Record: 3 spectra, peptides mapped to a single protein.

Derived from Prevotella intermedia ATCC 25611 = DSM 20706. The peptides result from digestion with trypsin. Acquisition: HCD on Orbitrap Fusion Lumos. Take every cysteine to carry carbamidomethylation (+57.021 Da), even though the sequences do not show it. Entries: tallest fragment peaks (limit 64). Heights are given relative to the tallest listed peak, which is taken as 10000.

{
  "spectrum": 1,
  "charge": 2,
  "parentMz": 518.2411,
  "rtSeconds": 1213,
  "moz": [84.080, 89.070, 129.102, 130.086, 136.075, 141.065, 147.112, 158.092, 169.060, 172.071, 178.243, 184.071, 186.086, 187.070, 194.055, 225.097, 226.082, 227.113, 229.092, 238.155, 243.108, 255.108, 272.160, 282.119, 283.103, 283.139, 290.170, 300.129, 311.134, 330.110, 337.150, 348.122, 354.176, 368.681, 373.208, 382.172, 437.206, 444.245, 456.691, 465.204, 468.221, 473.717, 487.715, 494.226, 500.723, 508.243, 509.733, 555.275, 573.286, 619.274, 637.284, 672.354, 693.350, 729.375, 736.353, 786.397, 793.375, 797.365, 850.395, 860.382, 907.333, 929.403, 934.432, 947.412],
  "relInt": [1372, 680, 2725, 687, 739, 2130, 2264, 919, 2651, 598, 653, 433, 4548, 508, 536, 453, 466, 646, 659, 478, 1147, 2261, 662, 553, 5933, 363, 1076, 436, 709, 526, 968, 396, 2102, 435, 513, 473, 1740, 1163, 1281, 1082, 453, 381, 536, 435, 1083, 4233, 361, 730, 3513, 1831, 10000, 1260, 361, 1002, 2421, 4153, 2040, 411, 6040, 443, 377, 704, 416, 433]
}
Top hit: ANGGVEAM[Oxidation]E[Methyl]K
Confidence: probable
Ion assignments:
147.11 y1
290.17 y2
437.21 y3
508.24 y4
637.28 y5
736.35 y6
368.68 y6^2
793.38 y7
850.40 y8
186.09 b2
243.11 b3
300.13 b4
129.10 y1-H2O
130.09 y1-NH3
272.16 y2-H2O
373.21 y3-CH4SO
444.25 y4-CH4SO
573.29 y5-CH4SO
619.27 y5-H2O
672.35 y6-CH4SO
729.38 y7-CH4SO
786.40 y8-CH4SO
947.41 y9-NH3
473.72 y9-H2O^2
169.06 b2-NH3
225.10 b3-H2O
226.08 b3-NH3
282.12 b4-H2O
283.10 b4-NH3
382.17 b5-NH3
158.09 a2
172.07 NG internal
229.09 NGG internal
330.11 EAM[Oxidation]-H2O internal
348.12 EAM[Oxidation] internal
84.08 immonium K-NH3

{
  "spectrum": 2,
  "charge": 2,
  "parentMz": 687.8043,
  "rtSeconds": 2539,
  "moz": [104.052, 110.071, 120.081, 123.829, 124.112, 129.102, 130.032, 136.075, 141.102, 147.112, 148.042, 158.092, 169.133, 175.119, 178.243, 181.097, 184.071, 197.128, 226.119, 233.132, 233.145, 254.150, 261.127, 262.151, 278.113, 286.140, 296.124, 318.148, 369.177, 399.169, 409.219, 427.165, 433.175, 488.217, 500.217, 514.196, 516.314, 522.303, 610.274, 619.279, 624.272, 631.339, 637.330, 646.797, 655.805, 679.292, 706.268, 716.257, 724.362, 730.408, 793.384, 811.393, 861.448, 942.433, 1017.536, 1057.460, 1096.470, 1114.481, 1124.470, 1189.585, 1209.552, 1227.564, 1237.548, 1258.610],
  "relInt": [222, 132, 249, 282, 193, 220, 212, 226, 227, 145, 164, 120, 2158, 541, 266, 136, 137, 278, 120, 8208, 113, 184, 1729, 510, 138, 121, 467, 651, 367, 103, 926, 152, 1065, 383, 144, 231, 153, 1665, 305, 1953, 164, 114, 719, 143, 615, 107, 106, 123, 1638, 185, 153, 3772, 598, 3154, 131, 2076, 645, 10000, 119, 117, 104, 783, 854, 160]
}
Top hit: M[Oxidation]IGDMSSDIFSR
Confidence: secure
Ion assignments:
175.12 y1
262.15 y2
409.22 y3
522.30 y4
637.33 y5
724.36 y6
811.39 y7
942.43 y8
1057.46 y9
1114.48 y10
1227.56 y11
261.13 b2
318.15 b3
433.18 b4
158.09 y1-NH3
793.38 y7-H2O
1096.47 y10-H2O
1209.55 y11-H2O
197.13 b2-CH4SO
254.15 b3-CH4SO
369.18 b4-CH4SO
500.22 b5-CH4SO
233.13 a2
655.81 precursor-CH4SO^2
679.29 precursor-NH3^2
286.14 IGD internal
104.05 immonium M
120.08 immonium F

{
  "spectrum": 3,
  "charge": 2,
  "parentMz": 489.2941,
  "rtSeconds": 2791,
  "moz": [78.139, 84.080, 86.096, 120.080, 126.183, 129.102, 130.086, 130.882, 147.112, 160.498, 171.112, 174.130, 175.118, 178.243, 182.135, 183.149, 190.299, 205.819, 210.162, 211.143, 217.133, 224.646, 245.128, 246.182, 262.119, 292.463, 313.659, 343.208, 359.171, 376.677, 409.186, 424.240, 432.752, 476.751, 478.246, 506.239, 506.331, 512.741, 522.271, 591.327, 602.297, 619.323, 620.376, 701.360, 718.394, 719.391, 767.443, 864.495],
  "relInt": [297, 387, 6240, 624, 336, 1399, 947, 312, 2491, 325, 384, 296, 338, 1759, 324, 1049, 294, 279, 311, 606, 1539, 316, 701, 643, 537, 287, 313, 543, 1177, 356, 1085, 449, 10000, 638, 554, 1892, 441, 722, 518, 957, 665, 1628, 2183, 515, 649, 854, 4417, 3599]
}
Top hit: IPFNFLVK
Confidence: secure
Ion assignments:
147.11 y1
246.18 y2
506.33 y4
620.38 y5
767.44 y6
864.50 y7
432.75 y7^2
211.14 b2
619.32 b5
129.10 y1-H2O
130.09 y1-NH3
424.24 y7-NH3^2
602.30 b5-NH3
183.15 a2
591.33 a5
217.13 PF-CO internal
245.13 PF internal
262.12 FN internal
359.17 PFN internal
409.19 FNF internal
506.24 PFNF internal
522.27 FNFL internal
718.39 PFNFLV internal
84.08 immonium K-NH3
86.10 immonium L/I
120.08 immonium F

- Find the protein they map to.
  Phosphoserine aminotransferase (serC, A0A2D3L5L3).

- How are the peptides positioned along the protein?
  IPFNFLVK (82-89), MIGDMSSDIFSR (163-174), ANGGVEAMEK (250-259).

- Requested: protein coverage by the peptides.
  Coverage: 30 of 356 residues, 8%.